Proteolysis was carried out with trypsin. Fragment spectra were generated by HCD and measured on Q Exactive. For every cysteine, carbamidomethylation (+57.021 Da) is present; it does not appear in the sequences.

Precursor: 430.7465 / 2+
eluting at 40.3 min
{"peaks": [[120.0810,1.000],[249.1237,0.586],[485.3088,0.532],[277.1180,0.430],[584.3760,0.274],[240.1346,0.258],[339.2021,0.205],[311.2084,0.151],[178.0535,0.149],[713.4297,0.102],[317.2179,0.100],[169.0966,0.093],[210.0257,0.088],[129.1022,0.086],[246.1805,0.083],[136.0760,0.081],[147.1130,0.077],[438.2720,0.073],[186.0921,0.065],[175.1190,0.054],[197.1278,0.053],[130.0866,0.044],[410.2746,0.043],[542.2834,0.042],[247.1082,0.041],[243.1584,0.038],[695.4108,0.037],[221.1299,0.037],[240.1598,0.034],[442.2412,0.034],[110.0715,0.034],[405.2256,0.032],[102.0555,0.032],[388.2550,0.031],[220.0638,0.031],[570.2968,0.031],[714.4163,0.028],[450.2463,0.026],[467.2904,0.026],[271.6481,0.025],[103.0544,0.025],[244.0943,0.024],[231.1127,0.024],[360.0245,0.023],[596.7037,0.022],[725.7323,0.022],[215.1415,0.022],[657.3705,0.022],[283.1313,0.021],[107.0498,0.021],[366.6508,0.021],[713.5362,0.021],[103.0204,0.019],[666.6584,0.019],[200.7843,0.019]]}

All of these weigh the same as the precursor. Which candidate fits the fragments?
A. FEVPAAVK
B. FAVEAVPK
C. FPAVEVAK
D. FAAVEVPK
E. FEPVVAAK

A, namely FEVPAAVK.

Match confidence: 99%
Matched peaks:
ion	m/z
y1+	147.1130
y2+	246.1805
y3+	317.2179
y4+	388.2550
y5+	485.3088
y5++	243.1584
y6+	584.3760
b2+	277.1180
y1-H2O+	129.1022
y1-NH3+	130.0866
y7-H2O+	695.4108
a2+	249.1237
int PA	169.0966
int VP	197.1278
int PAA	240.1346
int VPAA	339.2021
imm. E	102.0555
imm. F	120.0810